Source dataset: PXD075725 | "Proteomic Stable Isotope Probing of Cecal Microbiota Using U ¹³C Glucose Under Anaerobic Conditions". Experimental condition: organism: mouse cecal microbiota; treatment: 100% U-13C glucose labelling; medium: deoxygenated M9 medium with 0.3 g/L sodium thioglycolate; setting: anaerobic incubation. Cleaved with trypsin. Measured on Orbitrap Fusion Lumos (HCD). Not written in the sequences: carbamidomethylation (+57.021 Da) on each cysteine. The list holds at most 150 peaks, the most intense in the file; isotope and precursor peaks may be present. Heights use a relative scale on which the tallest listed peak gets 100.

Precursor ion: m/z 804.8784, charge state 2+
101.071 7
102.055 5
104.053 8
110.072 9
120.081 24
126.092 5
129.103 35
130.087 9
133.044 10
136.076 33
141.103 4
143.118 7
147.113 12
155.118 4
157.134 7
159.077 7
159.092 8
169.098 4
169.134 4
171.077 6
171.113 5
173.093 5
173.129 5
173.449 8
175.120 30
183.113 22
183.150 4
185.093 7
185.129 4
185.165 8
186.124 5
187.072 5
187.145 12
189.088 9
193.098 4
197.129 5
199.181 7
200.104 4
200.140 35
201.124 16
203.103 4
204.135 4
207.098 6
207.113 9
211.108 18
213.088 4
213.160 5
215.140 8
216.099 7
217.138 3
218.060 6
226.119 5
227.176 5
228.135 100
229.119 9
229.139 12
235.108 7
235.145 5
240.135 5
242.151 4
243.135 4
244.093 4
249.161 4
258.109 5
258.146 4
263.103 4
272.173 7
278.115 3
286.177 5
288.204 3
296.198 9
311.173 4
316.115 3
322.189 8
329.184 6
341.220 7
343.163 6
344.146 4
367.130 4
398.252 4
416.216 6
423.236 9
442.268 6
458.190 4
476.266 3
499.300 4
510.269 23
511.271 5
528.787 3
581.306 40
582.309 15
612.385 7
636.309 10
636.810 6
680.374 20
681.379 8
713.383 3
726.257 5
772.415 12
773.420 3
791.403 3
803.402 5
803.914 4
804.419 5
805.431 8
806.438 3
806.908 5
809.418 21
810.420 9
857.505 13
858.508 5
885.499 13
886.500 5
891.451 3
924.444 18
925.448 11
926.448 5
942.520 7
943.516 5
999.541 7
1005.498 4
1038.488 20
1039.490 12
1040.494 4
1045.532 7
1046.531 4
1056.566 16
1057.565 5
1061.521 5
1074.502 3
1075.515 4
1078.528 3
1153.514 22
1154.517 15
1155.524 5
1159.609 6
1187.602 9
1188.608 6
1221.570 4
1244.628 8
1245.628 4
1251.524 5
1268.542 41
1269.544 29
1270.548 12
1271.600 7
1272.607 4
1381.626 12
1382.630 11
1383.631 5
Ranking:
* LNIDDNDEVASTFR | secure
Chemical formula: C67H105N19O27 | Error: -0.3 ppm | Bonds covered: 12 of 13 | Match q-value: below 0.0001
Fragment assignments:
immonium E 102.055
immonium F 120.081
internal VA-CO 143.118
internal AS 159.077
internal ST-H2O 171.077
internal VA 171.113
y1 175.120
internal ST 189.088
a2 200.140
internal ID-CO 201.124
b2-NH3 211.108
b2 228.135
internal ID 229.119
b2 iso1 229.139
internal VAS-H2O 240.135
internal VAS 258.146
y2 322.189
b3 341.220
internal NID 343.163
internal IDD 344.146
y3 423.236
internal NIDD 458.190
y4 510.269
y4 iso1 511.271
y5 581.306
y5 iso1 582.309
y6 680.374
y6 iso1 681.379
y7-H2O 791.403
y7 809.418
y7 iso1 810.420
y8 924.444
y8 iso1 925.448
y8 iso2 926.448
y9 1038.488
y9 iso1 1039.490
y9 iso2 1040.494
y10 1153.514
y10 iso1 1154.517
y10 iso2 1155.524
y11-NH3 1251.524
y11 1268.542
y11 iso1 1269.544
y11 iso2 1270.548
y12 1381.626
y12 iso1 1382.630
y12 iso2 1383.631